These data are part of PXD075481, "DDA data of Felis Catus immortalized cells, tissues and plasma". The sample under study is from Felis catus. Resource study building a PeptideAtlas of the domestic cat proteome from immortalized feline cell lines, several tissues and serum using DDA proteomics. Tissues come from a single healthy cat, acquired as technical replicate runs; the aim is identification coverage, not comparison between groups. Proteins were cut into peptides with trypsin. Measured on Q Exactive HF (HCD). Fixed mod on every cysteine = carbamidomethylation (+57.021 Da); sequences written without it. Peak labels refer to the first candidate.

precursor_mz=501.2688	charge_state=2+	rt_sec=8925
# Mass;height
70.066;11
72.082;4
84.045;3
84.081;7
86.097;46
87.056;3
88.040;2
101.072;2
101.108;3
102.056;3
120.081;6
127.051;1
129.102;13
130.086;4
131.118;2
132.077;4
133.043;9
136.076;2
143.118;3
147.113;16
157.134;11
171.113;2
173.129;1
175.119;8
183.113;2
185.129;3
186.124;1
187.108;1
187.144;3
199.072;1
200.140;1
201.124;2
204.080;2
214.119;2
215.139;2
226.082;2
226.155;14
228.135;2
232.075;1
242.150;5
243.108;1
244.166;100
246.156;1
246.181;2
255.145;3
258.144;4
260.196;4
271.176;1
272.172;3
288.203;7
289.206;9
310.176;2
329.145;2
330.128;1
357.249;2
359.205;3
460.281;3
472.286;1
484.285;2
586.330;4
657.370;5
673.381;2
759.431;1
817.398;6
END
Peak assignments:
mz,ion
70.066,imm(P)
86.097,imm(L/I)
87.056,imm(N)
133.043,imm(C(cam))
157.134,a2
175.119,y1
185.129,b2
228.135,y4-NH3^2
255.145,y2-NH3
272.172,y2
359.205,y3
472.286,y4
586.330,y5
657.370,y6
817.398,y7
Rank 1: ALCANLSPR, firm
Chemical formula: C41H72N14O13S
Calculated monoisotopic mass: 1000.5124 Da
Precursor error: +10.6 ppm
Matched intensity: 31%
Cleavages seen: 7 of 8
From protein: X-prolyl aminopeptidase 1 (XPNPEP1, A0ABI7W044)
Protein positions: 325-333
Organism: Felis catus